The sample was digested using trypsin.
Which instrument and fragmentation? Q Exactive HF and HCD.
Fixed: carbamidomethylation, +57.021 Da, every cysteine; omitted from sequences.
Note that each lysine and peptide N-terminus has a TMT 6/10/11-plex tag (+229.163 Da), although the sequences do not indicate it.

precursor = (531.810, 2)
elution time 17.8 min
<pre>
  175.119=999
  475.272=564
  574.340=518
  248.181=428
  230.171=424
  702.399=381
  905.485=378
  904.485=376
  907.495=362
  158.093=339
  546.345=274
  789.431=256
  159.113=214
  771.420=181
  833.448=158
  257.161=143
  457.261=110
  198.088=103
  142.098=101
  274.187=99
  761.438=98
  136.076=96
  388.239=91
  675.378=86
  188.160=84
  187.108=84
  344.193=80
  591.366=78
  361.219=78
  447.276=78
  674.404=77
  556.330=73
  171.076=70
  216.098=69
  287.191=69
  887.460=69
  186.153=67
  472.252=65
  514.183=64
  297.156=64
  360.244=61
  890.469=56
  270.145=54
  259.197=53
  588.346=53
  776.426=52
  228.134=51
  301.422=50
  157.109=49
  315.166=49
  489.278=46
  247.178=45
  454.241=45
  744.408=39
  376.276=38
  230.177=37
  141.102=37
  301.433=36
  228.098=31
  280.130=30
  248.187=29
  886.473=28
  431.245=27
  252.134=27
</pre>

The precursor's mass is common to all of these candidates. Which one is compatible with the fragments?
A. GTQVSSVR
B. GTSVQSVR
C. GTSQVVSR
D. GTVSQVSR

B; GTSVQSVR. Compare the matched b and y ions: 9 for A, 13 for B, 9 for C and 9 for D.

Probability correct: 99%
Labelled peaks: 157.11 -> y1-H2O, 158.09 -> y1-NH3, 159.11 -> internal SV-CO, 175.12 -> y1, 187.11 -> internal SV, 198.09 -> internal QS-H2O, 216.10 -> internal QS, 228.13 -> internal VQ, 230.17 -> tag ion, 257.16 -> y2-NH3, 259.20 -> a1, 274.19 -> y2, 287.19 -> b1, 297.16 -> internal SVQ-H2O, 315.17 -> internal SVQ, 344.19 -> y3-NH3, 360.24 -> a2, 361.22 -> y3, 388.24 -> b2, 447.28 -> a3, 457.26 -> b3-H2O, 472.25 -> y4-NH3, 475.27 -> b3, 489.28 -> y4, 546.35 -> a4, 556.33 -> b4-H2O, 574.34 -> b4, 588.35 -> y5, 674.40 -> a5, 675.38 -> y6, 702.40 -> b5, 761.44 -> a6, 771.42 -> b6-H2O, 776.43 -> y7, 789.43 -> b6